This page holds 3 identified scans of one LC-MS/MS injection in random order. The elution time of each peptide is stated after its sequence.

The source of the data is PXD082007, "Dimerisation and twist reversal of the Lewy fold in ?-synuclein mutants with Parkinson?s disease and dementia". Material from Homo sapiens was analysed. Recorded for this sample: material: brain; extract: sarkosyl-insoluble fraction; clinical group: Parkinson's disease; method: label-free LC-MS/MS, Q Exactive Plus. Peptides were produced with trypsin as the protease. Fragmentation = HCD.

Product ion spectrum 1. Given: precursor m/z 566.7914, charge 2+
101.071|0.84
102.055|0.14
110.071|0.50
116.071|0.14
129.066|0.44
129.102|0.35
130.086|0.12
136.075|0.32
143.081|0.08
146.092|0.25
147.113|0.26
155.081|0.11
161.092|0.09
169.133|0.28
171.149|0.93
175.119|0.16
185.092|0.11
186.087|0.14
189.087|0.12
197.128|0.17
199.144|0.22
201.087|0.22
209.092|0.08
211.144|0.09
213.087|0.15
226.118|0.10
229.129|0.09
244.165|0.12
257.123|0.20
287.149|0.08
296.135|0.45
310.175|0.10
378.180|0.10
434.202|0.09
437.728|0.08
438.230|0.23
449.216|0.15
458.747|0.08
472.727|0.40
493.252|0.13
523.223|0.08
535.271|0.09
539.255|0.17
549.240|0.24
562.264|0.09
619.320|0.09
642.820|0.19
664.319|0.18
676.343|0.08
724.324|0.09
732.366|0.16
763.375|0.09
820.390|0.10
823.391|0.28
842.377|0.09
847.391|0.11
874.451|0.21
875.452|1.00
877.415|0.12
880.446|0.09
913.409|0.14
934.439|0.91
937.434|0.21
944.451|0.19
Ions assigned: 147.11: y1+ +K; 378.18: y3+ +C[+57.0215]A; 449.22: y4+ +A; 619.32: y6+ +GL; 676.34: y7+ +G; 763.38: y8+ +S; 820.39: y9+ +G; 877.42: y10+ +G; 934.44: y11+ +G; 199.14: b2+ +VV; 129.10: y1-H2O+; 130.09: y1-NH3+; 171.15: a2+
Assignment: VVGGGSGGLAC[+57.0215]AK
Probability correct: 99%
Lower-ranked matches: none in contention
tR = 27.0 min

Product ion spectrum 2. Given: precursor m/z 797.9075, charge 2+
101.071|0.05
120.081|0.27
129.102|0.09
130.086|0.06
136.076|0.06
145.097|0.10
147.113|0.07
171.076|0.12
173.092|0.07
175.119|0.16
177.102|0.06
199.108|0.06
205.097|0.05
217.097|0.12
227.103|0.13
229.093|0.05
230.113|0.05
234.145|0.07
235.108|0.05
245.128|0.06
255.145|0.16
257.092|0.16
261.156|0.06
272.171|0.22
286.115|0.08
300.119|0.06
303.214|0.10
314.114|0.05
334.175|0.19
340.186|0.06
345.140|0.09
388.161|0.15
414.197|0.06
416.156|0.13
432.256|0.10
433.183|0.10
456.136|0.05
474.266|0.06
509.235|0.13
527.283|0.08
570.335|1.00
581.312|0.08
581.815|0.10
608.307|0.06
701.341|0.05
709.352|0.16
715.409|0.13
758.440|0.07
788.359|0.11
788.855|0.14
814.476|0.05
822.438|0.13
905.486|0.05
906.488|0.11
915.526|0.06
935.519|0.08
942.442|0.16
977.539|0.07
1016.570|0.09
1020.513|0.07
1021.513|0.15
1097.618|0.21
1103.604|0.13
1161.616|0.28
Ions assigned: 147.11: y1+ +K; 261.16: y2+ +N; 474.27: y4+ +NV; 715.41: y6+ +IQ; 814.48: y7+ +V; 915.53: y8+ +T; 1016.57: y9+ +T; 1103.60: y10+ +S; 173.09: b2+ +TA; 230.11: b3+ +G; 345.14: b4+ +D; 129.10: y1-H2O+; 130.09: y1-NH3+; 145.10: a2+; 101.07: imm(Q); 120.08: imm(F)
Assignment: TAGDFSTTVIQNVNK
Probability correct: 99%
Lower-ranked matches: none in contention
tR = 104.6 min

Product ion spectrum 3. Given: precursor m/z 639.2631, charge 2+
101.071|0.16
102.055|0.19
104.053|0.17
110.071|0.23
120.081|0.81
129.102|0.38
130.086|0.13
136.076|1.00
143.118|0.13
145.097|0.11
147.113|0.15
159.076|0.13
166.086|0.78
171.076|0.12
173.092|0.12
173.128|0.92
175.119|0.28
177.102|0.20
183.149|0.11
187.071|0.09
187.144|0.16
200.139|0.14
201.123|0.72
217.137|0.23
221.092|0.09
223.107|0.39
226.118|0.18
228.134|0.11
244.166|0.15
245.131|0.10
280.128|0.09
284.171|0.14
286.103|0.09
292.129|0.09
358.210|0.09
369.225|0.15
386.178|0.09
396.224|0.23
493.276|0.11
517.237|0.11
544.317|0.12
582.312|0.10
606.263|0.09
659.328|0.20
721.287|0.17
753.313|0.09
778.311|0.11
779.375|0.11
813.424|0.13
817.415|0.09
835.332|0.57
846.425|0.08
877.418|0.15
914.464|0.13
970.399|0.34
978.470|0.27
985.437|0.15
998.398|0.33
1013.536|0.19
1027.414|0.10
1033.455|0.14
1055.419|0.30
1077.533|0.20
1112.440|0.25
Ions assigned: 166.09: y1+ +F; 223.11: y2+ +G; 280.13: y3+ +G; 386.18: b4+; 606.26: b6+ +GY; 721.29: b7+ +D; 778.31: b8+ +G; 835.33: b9+ +G; 998.40: b10+ +Y; 1055.42: b11+ +G; 1112.44: b12+ +G; 970.40: a10+; 120.08: imm(F); 136.08: imm(Y)
Assignment: RGGDGYDGGYGGF
Probability correct: 95%
Lower-ranked matches: none in contention
tR = 79.7 min